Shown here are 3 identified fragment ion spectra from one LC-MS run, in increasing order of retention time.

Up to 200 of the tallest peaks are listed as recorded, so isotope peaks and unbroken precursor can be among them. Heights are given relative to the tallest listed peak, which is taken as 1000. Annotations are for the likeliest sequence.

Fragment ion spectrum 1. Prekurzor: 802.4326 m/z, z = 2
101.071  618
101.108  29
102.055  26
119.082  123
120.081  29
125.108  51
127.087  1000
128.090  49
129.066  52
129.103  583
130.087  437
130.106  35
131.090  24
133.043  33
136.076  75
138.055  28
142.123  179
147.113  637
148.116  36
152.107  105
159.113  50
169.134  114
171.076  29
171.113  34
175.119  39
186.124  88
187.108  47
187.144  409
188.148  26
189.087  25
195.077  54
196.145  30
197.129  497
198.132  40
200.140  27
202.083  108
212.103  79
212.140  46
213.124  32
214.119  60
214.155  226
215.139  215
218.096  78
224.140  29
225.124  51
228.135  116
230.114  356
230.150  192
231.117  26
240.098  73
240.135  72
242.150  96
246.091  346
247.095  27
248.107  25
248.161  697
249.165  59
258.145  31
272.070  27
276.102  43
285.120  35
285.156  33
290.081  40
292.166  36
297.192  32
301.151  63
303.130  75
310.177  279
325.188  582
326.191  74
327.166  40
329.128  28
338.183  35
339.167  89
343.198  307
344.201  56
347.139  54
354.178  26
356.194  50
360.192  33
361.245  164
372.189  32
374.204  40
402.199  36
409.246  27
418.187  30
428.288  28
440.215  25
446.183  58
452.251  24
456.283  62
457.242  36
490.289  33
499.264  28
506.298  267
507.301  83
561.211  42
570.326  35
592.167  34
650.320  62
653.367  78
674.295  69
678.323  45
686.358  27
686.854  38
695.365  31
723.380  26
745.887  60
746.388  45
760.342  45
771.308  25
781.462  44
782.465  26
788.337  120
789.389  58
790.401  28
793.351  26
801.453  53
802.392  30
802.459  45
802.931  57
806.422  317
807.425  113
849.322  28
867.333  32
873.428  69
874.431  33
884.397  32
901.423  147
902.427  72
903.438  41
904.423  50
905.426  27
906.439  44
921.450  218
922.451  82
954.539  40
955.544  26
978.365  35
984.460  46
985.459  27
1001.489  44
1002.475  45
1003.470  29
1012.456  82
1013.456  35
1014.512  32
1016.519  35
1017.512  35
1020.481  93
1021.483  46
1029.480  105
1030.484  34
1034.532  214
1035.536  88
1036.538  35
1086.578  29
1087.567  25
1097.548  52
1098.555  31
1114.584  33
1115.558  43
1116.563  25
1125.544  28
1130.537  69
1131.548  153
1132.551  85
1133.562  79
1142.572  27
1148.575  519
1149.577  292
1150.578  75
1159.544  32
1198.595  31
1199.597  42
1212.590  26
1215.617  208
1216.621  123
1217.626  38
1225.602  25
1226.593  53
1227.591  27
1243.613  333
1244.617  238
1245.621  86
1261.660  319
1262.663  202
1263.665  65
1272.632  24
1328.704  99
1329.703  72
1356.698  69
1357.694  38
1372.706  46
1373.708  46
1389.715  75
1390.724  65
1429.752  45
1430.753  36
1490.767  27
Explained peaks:
  101.071 immonium Q
  101.108 immonium K
  102.055 immonium E
  129.103 y1-H2O
  130.087 y1-NH3
  130.106 y1-H2O M+1
  131.090 y1-NH3 M+1
  133.043 immonium C(cam)
  147.113 y1
  148.116 y1 M+1
  187.144 a2
  188.148 a2 M+1
  197.129 b2-H2O
  198.132 b2-H2O M+1
  200.140 internal-LN-CO
  212.103 internal-TQ-H2O
  214.155 internal-QL-CO
  215.139 b2
  228.135 internal-LN
  230.114 internal-TQ
  230.150 y2-H2O
  231.117 internal-TQ M+1
  242.150 internal-QL
  248.161 y2
  249.165 y2 M+1
  272.070 internal-C[Carbamidomethyl]E-H2O
  290.081 internal-C[Carbamidomethyl]E
  325.188 b3-H2O
  326.191 b3-H2O M+1
  343.198 b3
  344.201 b3 M+1
  356.194 internal-QLN
  361.245 y3
  428.288 a4
  446.183 internal-RC[Carbamidomethyl]E
  456.283 b4
  457.242 internal-TQLN
  490.289 y4
  499.264 internal-NLDR
  561.211 internal-DRC[Carbamidomethyl]E
  570.326 b5
  650.320 y5
  686.358 y11-H2O++
  686.854 y11-NH3++
  695.365 y11++
  745.887 y12++
  746.388 y12++ M+1
  789.389 y6-NH3
  806.422 y6
  807.425 y6 M+1
  904.423 y7-NH3
  905.426 y7-NH3 M+1
  921.450 y7
  922.451 y7 M+1
  954.539 b8
  955.544 b8 M+1
  1016.519 y8-H2O
  1017.512 y8-NH3
  1034.532 y8
  1035.536 y8 M+1
  1036.538 y8 M+2
  1097.548 b9-NH3
  1098.555 b9-NH3 M+1
  1131.548 y9-NH3
  1132.551 y9-NH3 M+1
  1133.562 y9-NH3 M+2
  1148.575 y9
  1149.577 y9 M+1
  1150.578 y9 M+2
  1215.617 a10
  1216.621 a10 M+1
  1217.626 a10 M+2
  1225.602 b10-H2O
  1226.593 b10-NH3
  1227.591 b10-NH3 M+1
  1243.613 b10
  1244.617 b10 M+1
  1245.621 b10 M+2
  1261.660 y10
  1262.663 y10 M+1
  1263.665 y10 M+2
  1328.704 a11
  1329.703 a11 M+1
  1356.698 b11
  1357.694 b11 M+1
  1389.715 y11
  1390.724 y11 M+1
  1490.767 y12
Call: LTQLNLDRC[Carbamidomethyl]ELTK
Posterior probability: 0.99

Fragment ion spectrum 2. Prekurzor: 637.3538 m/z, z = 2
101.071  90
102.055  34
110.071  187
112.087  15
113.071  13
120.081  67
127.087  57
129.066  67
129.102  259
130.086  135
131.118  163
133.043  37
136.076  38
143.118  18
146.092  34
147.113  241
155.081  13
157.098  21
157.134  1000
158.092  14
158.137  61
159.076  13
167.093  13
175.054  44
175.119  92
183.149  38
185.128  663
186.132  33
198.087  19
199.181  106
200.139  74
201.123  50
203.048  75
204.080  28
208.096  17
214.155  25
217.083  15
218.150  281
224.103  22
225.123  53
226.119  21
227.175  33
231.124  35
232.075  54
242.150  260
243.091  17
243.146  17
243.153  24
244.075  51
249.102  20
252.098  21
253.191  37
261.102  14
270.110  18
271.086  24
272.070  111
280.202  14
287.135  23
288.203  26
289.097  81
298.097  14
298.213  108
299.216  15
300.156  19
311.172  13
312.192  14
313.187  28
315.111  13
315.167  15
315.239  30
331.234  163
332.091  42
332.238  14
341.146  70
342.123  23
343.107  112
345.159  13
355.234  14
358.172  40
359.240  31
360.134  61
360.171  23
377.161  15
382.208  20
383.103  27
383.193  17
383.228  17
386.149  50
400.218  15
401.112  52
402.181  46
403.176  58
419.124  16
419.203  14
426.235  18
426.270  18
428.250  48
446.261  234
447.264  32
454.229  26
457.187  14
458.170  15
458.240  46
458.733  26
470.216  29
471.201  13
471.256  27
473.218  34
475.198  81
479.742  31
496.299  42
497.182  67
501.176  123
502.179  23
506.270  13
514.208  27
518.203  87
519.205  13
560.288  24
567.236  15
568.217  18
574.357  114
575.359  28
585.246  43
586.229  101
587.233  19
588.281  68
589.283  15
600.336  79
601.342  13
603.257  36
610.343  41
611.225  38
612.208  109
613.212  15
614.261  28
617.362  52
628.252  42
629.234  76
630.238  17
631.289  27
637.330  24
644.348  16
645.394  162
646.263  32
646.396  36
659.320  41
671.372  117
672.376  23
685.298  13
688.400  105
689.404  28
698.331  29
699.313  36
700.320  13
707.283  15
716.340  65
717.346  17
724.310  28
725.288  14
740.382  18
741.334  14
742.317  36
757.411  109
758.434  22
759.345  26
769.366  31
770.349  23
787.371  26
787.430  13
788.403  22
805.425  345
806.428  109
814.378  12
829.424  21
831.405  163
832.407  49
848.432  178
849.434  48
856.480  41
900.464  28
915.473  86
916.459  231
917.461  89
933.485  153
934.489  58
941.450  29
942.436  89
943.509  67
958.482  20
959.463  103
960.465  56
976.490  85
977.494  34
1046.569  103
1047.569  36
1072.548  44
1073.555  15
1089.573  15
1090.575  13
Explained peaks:
  101.071 immonium Q
  129.102 y1-H2O
  130.086 y1-NH3
  133.043 immonium C(cam)
  147.113 y1
  200.139 a2
  201.123 y2-NH3
  218.150 y2
  300.156 internal-DIA
  315.167 internal-AKD
  331.234 y3
  332.238 y3 M+1
  355.234 internal-LIQ
  360.134 internal-QC[Carbamidomethyl]A
  360.171 internal-C[Carbamidomethyl]AK
  402.181 internal-IQC[Carbamidomethyl]
  428.250 y4-H2O
  446.261 y4
  447.264 y4 M+1
  458.240 y8-H2O++
  458.733 y8-NH3++
  473.218 internal-IQC[Carbamidomethyl]A
  475.198 internal-C[Carbamidomethyl]AKD
  574.357 y5
  575.359 y5 M+1
  645.394 y6
  646.396 y6 M+1
  788.403 y7-NH3
  805.425 y7
  806.428 y7 M+1
  915.473 y8-H2O
  916.459 y8-NH3
  917.461 y8-NH3 M+1
  933.485 y8
  934.489 y8 M+1
  1046.569 y9
  1047.569 y9 M+1
Call: [Carbamyl]-ALIQC[Carbamidomethyl]AKDIAK
Posterior probability: 0.95

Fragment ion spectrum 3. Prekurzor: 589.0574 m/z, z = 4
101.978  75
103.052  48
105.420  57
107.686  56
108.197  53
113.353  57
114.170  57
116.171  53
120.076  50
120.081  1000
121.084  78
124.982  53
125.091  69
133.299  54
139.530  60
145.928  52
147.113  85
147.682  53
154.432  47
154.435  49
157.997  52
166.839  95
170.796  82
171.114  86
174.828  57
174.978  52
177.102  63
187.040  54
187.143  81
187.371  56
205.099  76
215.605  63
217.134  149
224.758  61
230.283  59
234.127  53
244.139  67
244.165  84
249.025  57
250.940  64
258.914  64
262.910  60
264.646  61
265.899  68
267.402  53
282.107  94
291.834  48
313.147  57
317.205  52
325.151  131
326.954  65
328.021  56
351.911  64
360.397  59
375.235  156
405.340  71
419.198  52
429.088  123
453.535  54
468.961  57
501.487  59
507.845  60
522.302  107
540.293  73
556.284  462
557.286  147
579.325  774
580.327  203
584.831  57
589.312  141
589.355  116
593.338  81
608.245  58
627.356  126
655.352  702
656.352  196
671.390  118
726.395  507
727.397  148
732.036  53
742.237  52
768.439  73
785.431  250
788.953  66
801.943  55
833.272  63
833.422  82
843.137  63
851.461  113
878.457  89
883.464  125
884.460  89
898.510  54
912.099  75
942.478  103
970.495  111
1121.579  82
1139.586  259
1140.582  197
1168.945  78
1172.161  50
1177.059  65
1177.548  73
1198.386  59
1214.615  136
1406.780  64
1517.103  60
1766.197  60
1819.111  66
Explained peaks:
  120.081 immonium F
  121.084 immonium F M+1
  177.102 internal-FG-CO
  205.099 internal-FG
  244.139 b2
  375.235 y3
  522.302 y4
  556.284 b5
  557.286 b5 M+1
  579.325 y5
  580.327 y5 M+1
  627.356 a6
  655.352 b6
  656.352 b6 M+1
  726.395 y6
  727.397 y6 M+1
  768.439 b7
  883.464 b8
  884.460 b8 M+1
  970.495 b9
  1121.579 y11-H2O
  1139.586 y11
  1140.582 y11 M+1
  1214.615 b11
Call: SRPSQVLDSPFPTGSAFGFSLR
Posterior probability: 0.99

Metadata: Species of origin: Homo sapiens. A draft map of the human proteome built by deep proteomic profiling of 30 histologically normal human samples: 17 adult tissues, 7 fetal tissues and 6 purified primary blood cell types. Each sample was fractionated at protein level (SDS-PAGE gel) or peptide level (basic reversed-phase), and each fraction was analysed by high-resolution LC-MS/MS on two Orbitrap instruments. The sample: clinical group: histologically normal; time: adult; material: platelets; extract: SDS-PAGE gel protein fractionation; method: gel fractionation, LTQ Orbitrap Velos; fraction: 35. Digestion was done with trypsin. The peptide ions were fragmented by HCD.